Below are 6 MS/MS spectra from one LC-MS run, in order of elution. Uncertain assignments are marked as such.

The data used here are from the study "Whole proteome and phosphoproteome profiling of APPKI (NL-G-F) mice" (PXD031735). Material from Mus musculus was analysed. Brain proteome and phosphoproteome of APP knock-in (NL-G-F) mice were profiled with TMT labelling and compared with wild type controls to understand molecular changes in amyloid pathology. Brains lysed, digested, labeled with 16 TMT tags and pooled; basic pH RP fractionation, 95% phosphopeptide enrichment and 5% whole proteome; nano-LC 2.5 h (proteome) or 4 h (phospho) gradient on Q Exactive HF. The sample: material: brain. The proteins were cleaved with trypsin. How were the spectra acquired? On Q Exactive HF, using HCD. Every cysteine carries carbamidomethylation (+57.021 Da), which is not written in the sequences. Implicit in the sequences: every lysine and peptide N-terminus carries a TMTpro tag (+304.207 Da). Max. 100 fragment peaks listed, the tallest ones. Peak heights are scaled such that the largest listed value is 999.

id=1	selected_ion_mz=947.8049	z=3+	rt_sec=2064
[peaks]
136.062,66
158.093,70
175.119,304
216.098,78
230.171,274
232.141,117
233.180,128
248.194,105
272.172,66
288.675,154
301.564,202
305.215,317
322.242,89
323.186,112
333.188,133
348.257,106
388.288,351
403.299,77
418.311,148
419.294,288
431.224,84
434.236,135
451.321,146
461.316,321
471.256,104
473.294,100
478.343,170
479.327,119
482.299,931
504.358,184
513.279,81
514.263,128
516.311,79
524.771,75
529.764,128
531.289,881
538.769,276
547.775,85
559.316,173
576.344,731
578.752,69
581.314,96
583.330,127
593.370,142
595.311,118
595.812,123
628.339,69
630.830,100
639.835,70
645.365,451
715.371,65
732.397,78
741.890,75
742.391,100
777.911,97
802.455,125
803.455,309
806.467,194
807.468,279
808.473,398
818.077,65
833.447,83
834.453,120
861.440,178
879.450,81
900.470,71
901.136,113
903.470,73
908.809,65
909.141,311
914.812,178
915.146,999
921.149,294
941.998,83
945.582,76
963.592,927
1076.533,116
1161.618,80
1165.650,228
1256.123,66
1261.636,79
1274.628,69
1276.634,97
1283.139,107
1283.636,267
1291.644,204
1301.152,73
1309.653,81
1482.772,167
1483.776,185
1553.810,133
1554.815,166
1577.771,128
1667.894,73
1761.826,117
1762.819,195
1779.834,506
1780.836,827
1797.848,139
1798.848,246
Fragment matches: 175.119: y1 +R, 232.141: y2 +G, 333.188: y3 +T, 434.236: y4 +T, 531.289: y5 +P, 963.592: y6 +K, 482.299: y6 2+, 1165.650: y8 +SD, 583.330: y8 2+, 1482.772: y11 +STE, 741.890: y11 2+, 1553.810: y12 +A, 461.316: b1 +R, 576.344: b2 +D, 288.675: b2 2+, 158.093: y1-NH3, 513.279: y5-H2O, 514.263: y5-NH3, 945.582: y6-H2O, 473.294: y6-H2O 2+, 559.316: b2-NH3, 645.365: b3-H3PO4, 323.186: b3-H3PO4 2+, 732.397: b4-H3PO4, 861.440: b5-H3PO4, 431.224: b5-H3PO4 2+, 1076.533: b7-H3PO4, 538.769: b7-H3PO4 2+, 578.752: b7-H2O 2+, 595.311: b8-H3PO4 2+, 630.830: b9-H3PO4 2+, 1577.771: b12-H3PO4, 1779.834: b14-H3PO4, 914.812: precursor-H3PO4 3+, 216.098: int(SQ), 305.215: whole tag, 595.812: b8-H3PO4 2+ iso1, 742.391: y11 2+ iso1, 915.146: precursor-H3PO4 3+ iso1, 1483.776: y11 iso1, 1554.815: y12 iso1, 1780.836: b14-H3PO4 iso1
Hits:
1. RDS[+79.9663]SESQLASTESDKPTTGR with an M+1 precursor (prob. 90%)
2. RDSS[+79.9663]ESQLASTESDKPTTGR with an M+1 precursor (prob. 5%)
Too few site-determining ions to place the modification firmly.
Monoisotopic mass: 2839.3846 Da
Measured neutral mass: 2840.393 Da (M+1 peak)

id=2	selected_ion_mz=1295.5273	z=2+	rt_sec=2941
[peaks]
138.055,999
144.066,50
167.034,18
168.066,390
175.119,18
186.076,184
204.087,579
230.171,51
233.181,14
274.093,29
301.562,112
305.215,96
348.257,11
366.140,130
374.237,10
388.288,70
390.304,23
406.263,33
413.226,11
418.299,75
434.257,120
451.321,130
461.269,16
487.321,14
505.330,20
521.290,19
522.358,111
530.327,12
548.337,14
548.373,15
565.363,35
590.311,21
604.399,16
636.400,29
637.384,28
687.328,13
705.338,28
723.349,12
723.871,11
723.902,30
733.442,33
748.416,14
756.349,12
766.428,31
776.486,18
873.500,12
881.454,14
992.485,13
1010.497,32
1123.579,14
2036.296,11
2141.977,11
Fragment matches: 451.321: y1 +K, 522.358: y2 +A, 637.384: y3 +D, 766.428: y4 +E, 881.454: y5 +D, 1010.497: y6 +E, 1123.579: y7 +I, 434.257: b1 +E, 521.290: b2 +S, 723.349: b4 +SD, 505.330: y2-NH3, 748.416: y4-H2O, 992.485: y6-H2O, 590.311: b3-H2O, 705.338: b4-H2O, 406.263: a1, 305.215: whole tag
Hits:
1. ESSDS[+79.9663]T[+79.9663]NT[+79.9663]TIEDEDAK (prob. 30%)
2. ESSDS[+79.9663]TNT[+79.9663]T[+79.9663]IEDEDAK (prob. 25%)
3. ESSDS[+79.9663]T[+79.9663]NTT[+79.9663]IEDEDAK (prob. 25%)
4. ESSDST[+79.9663]NT[+79.9663]T[+79.9663]IEDEDAK (prob. 5%)
Too few site-determining ions to place the modification firmly.
Measured neutral mass: 2589.040 Da

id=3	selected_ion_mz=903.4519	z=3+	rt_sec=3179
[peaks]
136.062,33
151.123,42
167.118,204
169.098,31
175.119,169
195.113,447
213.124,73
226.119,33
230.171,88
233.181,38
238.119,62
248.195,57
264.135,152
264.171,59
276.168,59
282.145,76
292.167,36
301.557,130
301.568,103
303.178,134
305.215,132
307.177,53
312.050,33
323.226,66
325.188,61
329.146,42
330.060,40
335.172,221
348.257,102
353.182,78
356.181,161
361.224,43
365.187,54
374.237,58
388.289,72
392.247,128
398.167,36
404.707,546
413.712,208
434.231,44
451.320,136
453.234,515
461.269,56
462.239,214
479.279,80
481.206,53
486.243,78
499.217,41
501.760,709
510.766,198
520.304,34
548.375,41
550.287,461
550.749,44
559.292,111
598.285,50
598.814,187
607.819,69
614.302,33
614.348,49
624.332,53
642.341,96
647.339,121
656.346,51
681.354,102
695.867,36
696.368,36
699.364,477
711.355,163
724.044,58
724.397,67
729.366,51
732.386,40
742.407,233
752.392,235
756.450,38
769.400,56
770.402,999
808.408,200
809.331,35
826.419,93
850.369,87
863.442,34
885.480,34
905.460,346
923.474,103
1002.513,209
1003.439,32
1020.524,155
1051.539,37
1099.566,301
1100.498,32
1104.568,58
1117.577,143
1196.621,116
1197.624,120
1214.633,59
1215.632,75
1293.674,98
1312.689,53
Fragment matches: 175.119: y1 +R, 303.178: y2 +Q, 809.331: y7, 1003.439: y9 +PP, 1100.498: y10 +P, 550.749: y10 2+, 392.247: b1 +S, 479.279: b2 +S, 642.341: b3 +Y, 699.364: b4 +G, 770.402: b5 +A, 1051.539: b8 +PPS, 486.243: y5-H3PO4, 614.302: y6-H3PO4, 711.355: y7-H3PO4, 356.181: y7-H3PO4 2+, 808.408: y8-H3PO4, 404.707: y8-H3PO4 2+, 905.460: y9-H3PO4, 453.234: y9-H3PO4 2+, 1002.513: y10-H3PO4, 501.760: y10-H3PO4 2+, 1099.566: y11-H3PO4, 550.287: y11-H3PO4 2+, 1196.621: y12-H3PO4, 598.814: y12-H3PO4 2+, 1293.674: y13-H3PO4, 647.339: y13-H3PO4 2+, 695.867: y14-H3PO4 2+, 461.269: b2-H2O, 624.332: b3-H2O, 681.354: b4-H2O, 752.392: b5-H2O, 1104.568: b9-H2O, 614.348: a3, 742.407: a5, 167.118: int(PP-CO), 169.098: int(AP), 195.113: int(PP), 226.119: int(PQ), 264.135: int(PPS-H2O), 282.145: int(PPS), 292.167: int(PPP), 353.182: int(APPS), 305.215: whole tag, 696.368: y14-H3PO4 2+ iso1, 1197.624: y12-H3PO4 iso1
Hits:
1. SSYGAPPSAPPPPPPPPPQGGS[+79.9663]QR with an M+1 precursor (prob. 99%)
Monoisotopic mass: 2706.3128 Da
Measured neutral mass: 2707.334 Da (M+1 peak)

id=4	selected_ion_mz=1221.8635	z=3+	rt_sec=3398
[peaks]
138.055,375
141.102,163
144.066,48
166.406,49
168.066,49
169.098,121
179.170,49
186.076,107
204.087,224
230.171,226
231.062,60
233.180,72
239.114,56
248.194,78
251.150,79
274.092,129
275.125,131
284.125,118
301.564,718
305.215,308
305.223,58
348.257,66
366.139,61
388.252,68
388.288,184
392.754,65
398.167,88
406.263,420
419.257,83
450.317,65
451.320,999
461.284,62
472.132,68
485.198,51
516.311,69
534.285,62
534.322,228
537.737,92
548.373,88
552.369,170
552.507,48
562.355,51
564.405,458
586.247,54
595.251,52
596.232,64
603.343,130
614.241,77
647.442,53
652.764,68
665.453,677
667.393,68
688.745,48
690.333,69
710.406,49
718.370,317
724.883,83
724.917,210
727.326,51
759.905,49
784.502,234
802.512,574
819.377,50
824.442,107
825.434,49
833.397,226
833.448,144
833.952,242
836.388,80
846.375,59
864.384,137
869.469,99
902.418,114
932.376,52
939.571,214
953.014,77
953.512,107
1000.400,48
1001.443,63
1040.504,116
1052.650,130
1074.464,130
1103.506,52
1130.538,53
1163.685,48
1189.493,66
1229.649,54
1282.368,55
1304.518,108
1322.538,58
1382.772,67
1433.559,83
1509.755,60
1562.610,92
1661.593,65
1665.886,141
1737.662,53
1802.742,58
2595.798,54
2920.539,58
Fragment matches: 451.320: y1 +K, 564.405: y2 +L, 665.453: y3 +T, 802.512: y4 +H, 939.571: y5 +H, 1052.650: y6 +L, 1382.772: y9 +NSE, 1665.886: y12 +PAD, 833.448: y12 2+, 953.014: y15 2+ +PAA, 406.263: b1 +T, 534.322: b2 +Q, 647.442: y3-H2O, 784.502: y4-H2O, 392.754: y4-H2O 2+, 461.284: y5-H2O 2+, 1163.685: y7-H2O, 824.442: y12-H2O 2+, 516.311: b2-H2O, 603.343: b3-H3PO4, 718.370: b4-H3PO4, 833.397: b5-H3PO4, 1000.400: b6-H3PO4, 141.102: int(PA-CO), 169.098: int(PA), 231.062: int(DD), 239.114: int(HT), 251.150: int(LH), 275.125: int(HH), 284.125: int(PAD), 398.167: int(PADN), 485.198: int(PADNS), 614.241: int(PADNSE), 305.215: whole tag, 833.952: y12 2+ iso1, 953.512: y15 2+ iso1
Hits:
1. TQS[+79.9663]DDS[+79.9663]GDDDEEPAAPADNSELHHTLK with an M+1 precursor (prob. 99%)
Monoisotopic mass: 3661.5592 Da
Measured neutral mass: 3662.569 Da (M+1 peak)

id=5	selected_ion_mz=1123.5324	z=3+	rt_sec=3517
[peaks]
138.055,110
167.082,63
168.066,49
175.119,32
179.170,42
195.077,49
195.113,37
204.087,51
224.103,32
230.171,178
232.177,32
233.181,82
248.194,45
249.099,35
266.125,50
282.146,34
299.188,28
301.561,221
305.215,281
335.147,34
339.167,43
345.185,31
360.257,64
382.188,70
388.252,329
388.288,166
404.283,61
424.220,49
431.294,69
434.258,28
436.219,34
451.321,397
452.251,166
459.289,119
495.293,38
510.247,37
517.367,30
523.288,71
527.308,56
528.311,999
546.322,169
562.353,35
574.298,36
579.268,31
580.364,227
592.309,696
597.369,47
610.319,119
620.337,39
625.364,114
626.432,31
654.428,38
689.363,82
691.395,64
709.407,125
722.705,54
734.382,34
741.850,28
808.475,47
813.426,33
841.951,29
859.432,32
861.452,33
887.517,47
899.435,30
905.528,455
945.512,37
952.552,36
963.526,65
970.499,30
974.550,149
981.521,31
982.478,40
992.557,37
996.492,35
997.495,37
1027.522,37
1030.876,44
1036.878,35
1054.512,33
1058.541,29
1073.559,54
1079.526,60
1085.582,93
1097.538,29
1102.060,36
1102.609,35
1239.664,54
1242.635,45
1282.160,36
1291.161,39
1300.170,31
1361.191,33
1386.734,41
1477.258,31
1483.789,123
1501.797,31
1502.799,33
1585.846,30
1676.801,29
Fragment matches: 451.321: y1 +K, 580.364: y2 +E, 709.407: y3 +E, 808.475: y4 +V, 905.528: y5 +P, 452.251: b1 +M[+15.9949], 523.288: b2 +A, 562.353: y2-H2O, 691.395: y3-H2O, 887.517: y5-H2O, 974.550: y6-H3PO4, 1054.512: y6-H2O, 1102.609: y7-H3PO4, 1239.664: y8-H3PO4, 620.337: y8-H3PO4 2+, 1386.734: y9-H3PO4, 1483.789: y10-H3PO4, 861.452: y12-H3PO4 2+, 459.289: b2-CH4SO, 592.309: b3-H3PO4, 689.363: b4-H3PO4, 970.499: b7-H3PO4, 1027.522: b8-H3PO4, 495.293: a2, 282.146: int(PPS), 339.167: int(PPSG), 382.188: int(PFH), 424.220: int(PPSAA), 436.219: int(PPPSG), 510.247: int(PFHQ), 305.215: whole tag
Hits:
1. M[+15.9949]AS[+79.9663]PPPSGPPSAAHTPFHQS[+79.9663]PVEEK with an M+1 precursor (prob. 85%)
2. M[+15.9949]ASPPPS[+79.9663]GPPSAAHTPFHQS[+79.9663]PVEEK with an M+1 precursor (prob. 10%)
Too few site-determining ions to place the modification firmly.
Monoisotopic mass: 3366.5642 Da
Measured neutral mass: 3367.575 Da (M+1 peak)

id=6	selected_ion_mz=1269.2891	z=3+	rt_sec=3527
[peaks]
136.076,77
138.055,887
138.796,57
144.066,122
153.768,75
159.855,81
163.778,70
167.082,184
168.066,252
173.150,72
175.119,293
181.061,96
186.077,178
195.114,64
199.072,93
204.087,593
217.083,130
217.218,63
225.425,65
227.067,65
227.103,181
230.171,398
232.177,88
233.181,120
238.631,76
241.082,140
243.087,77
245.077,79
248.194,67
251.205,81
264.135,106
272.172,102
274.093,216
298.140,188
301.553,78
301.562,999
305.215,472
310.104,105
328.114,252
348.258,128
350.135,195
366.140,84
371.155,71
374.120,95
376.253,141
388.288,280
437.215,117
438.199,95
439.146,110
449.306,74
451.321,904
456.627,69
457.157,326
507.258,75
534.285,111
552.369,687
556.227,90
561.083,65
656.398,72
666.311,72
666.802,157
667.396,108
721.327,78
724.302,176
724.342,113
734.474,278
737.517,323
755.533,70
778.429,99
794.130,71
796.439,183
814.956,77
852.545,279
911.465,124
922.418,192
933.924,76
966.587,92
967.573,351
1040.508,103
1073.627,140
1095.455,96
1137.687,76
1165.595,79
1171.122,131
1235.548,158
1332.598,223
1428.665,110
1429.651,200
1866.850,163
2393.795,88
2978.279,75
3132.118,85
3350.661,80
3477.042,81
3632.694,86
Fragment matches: 451.321: y1 +K, 552.369: y2 +T, 667.396: y3 +D, 796.439: y4 +E, 911.465: y5 +D, 1040.508: y6 +E, 737.517: b1 +K, 852.545: b2 +N[+0.9840], 967.573: b3 +D, 778.429: y4-H2O, 1332.598: y17-H2O 2+, 374.120: int(EDE), 305.215: whole tag
Hits:
1. KN[+0.9840]DGVKES[+79.9663]SES[+79.9663]TNTTIEDEDTK with an M+1 precursor (prob. 80%)
2. KNDGVKES[+79.9663]SES[+79.9663]TN[+0.9840]TTIEDEDTK with an M+1 precursor (prob. 5%)
Measured neutral mass: 3804.845 Da (M+1 peak)